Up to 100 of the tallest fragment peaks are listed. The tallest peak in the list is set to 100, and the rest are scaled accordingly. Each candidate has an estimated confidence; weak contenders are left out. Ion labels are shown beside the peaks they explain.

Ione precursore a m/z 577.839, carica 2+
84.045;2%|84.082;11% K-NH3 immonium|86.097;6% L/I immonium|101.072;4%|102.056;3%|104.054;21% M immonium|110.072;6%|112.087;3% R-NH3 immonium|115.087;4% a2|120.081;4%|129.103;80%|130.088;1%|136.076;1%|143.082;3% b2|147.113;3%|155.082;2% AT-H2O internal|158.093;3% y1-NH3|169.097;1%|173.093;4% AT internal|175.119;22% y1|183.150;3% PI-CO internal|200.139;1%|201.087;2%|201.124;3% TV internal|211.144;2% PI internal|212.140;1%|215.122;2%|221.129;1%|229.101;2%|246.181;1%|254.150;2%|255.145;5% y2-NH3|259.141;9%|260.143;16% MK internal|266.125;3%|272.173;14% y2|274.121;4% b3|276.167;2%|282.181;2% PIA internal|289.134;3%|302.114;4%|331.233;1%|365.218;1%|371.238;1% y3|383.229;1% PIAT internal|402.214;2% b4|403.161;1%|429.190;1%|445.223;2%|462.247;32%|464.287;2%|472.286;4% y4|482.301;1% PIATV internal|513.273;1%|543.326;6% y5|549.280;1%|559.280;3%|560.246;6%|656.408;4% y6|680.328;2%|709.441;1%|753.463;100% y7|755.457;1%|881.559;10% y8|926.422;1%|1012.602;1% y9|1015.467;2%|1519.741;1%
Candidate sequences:
#1 AAMKPIATVPR [99%]
Modified residues: none
Molecular formula: C51H91N15O13S
Intensity explained: 56%
Protein match: Chorismate synthase (aroC, A0ABY3ZBI2)
Location: 314-324
Organism: Streptomyces rimosus
Measured neutral mass: 1153.663 Da
Residues whose order the peaks leave open: none

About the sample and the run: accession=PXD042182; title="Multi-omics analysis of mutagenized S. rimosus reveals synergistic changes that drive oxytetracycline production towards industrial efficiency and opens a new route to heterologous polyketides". Taxonomy: Streptomyces rimosus subsp. rimosus. Multi-omics comparison of wild-type Streptomyces rimosus with a classical-mutagenesis oxytetracycline hyperproducer, and a derivative in which the oxytetracycline cluster was deleted, grown in mannitol minimal medium. Label-free proteomes were taken during the oxytetracycline production phase (24 h) in biological triplicates. The runs here are MaxQuant peak-list partitions that each contain spectra from all samples. Experimental condition: material: cells. The proteins had been digested by trypsin. Spectra from Q Exactive HF. The peak lists were processed by MaxQuant, which moves fragments of known charge to their 1+ m/z.